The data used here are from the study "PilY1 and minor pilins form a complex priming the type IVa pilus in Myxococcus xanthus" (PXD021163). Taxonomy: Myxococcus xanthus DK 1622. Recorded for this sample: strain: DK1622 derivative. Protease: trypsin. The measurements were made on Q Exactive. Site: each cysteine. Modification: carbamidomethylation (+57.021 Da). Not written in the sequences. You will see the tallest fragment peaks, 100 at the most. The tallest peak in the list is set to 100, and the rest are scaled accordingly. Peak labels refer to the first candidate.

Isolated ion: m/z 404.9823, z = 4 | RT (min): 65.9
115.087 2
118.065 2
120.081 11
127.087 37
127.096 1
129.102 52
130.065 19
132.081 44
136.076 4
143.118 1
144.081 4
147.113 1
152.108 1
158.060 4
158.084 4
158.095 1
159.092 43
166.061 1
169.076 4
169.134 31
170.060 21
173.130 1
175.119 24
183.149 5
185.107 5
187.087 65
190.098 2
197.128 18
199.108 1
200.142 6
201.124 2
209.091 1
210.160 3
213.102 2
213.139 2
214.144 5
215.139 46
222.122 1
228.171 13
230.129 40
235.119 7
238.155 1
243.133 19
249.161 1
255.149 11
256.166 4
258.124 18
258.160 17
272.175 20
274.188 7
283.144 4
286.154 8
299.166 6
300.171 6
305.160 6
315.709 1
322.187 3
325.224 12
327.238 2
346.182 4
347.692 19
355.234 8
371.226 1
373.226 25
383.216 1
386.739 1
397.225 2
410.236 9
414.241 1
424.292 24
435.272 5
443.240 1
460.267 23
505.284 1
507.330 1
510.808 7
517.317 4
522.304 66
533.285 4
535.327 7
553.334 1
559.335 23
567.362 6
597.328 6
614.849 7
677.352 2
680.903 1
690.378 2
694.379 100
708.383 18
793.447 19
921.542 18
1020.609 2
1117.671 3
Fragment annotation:
694.38: y5
159.09: immonium W
230.13: a2
373.23: y9+++
175.12: y1
424.29: int PVKV
559.34: y9++
460.27: y3
347.69: y5++
793.45: y6
921.54: y7
258.12: b2
325.22: int PVK
614.85: y10-H2O++
510.81: y8++
274.19: y2
597.33: y4
299.17: y4++
1117.67: y9
327.24: int VKV
1020.61: y8
677.35: y5-NH3
397.23: y6++
158.10: y1-NH3
443.24: y3-NH3
222.12: y3-NH3++
Plausible peptides:
- AWLEPVKVPHWVR (0.99)
Modifications: none
Monoisotopic mass: 1615.8987 Da
Precursor error: +0.9 ppm
Explained intensity: 39%
Bond coverage: 10 of 12
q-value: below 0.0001
Protein: Carboxypeptidase Q (MXAN_0100, Q1DG40)
Taxon: Myxococcus xanthus
Neutral mass: 1615.900 Da